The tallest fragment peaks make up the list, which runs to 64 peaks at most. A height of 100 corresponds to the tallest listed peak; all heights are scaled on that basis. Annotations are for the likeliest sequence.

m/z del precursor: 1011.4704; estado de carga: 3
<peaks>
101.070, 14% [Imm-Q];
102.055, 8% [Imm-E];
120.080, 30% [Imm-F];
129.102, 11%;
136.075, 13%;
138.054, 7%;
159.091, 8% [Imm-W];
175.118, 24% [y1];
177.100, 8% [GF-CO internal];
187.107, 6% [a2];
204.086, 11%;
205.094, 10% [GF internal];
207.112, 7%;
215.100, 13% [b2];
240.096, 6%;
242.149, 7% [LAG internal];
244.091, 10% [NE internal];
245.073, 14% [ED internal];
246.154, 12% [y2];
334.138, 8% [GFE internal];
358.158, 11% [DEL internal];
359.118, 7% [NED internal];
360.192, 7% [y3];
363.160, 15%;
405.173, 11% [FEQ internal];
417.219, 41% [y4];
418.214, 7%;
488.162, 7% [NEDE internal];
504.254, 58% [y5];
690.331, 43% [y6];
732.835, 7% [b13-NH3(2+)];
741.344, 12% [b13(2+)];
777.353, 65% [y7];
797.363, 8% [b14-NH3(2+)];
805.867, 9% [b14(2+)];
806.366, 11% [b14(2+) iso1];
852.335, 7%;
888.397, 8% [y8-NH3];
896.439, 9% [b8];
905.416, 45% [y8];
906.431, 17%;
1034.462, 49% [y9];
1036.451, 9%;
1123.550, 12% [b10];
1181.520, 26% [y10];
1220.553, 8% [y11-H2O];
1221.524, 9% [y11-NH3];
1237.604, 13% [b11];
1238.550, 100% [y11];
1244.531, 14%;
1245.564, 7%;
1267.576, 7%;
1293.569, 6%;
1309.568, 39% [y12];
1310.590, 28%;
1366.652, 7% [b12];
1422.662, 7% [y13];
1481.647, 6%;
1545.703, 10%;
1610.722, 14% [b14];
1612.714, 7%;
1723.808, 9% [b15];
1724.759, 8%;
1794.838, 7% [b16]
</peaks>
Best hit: VDTTQTLHNLNEDELAGFEQSWSGNAR (firm, 99%)
Mods: none
Formula: C128H194N38O48
Error: -0.5 ppm
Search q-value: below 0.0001
Neutral mass: 3031.389 Da

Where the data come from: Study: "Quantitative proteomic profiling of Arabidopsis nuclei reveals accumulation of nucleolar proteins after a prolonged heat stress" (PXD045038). The sample is from Arabidopsis thaliana. Percoll-gradient nuclei isolation from seedlings; nuclear proteins stacked in SDS-PAGE gel, in-gel trypsin digestion; nanoAcquity nanoLC coupled to Q Exactive Plus, data-dependent acquisition, label-free XIC quantification (Proline). Sample conditions: strain: Col-0; material: seedling nuclei; time: 15-day-old seedlings; medium: MS medium with 1% sucrose; extract: nuclear protein extract. The enzyme used for digestion was trypsin. Spectra were acquired on Q Exactive Plus.